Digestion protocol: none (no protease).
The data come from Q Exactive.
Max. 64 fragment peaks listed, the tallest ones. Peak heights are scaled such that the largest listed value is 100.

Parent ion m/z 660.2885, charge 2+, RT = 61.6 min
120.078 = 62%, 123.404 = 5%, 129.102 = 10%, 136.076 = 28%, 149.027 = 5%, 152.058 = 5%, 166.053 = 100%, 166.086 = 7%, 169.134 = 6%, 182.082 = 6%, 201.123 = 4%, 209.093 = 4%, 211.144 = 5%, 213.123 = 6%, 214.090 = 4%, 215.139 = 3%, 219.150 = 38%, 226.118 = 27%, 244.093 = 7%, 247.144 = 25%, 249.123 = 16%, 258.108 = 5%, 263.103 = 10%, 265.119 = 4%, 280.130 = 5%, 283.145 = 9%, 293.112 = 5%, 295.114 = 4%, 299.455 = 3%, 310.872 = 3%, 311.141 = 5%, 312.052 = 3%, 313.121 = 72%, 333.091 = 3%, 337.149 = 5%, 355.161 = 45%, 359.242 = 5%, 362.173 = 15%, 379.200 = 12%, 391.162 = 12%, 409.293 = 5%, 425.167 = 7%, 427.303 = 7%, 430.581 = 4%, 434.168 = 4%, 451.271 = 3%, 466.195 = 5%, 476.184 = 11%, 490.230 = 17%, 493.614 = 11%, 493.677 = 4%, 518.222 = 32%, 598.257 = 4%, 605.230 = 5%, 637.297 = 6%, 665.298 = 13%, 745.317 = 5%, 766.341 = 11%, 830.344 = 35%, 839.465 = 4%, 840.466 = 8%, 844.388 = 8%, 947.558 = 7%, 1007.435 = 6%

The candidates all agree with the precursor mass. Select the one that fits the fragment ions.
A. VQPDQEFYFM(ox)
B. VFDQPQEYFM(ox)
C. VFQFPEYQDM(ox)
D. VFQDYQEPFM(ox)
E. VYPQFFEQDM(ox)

B: VFDQPQEYFM(ox).

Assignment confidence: confident
What each peak is: y1 166.05, y2 313.12, y3 476.18, y4 605.23, y6 830.34, b2 247.14, b3 362.17, b4 490.23, b7 844.39, b8 1007.44, y2-CH4SO 249.12, y2-H2O 295.11, y6-CH4SO 766.34, a2 219.15, internal QP 226.12, internal DQ 244.09, internal QE 258.11, internal FD 263.10, internal EY-CO 265.12, internal YF-CO 283.15, internal EY 293.11, internal YF 311.14, internal PQE-H2O 337.15, internal PQE 355.16, internal FDQ 391.16, internal PQEY 518.22, internal PQEYF 665.30, imm(F) 120.08, imm(Y) 136.08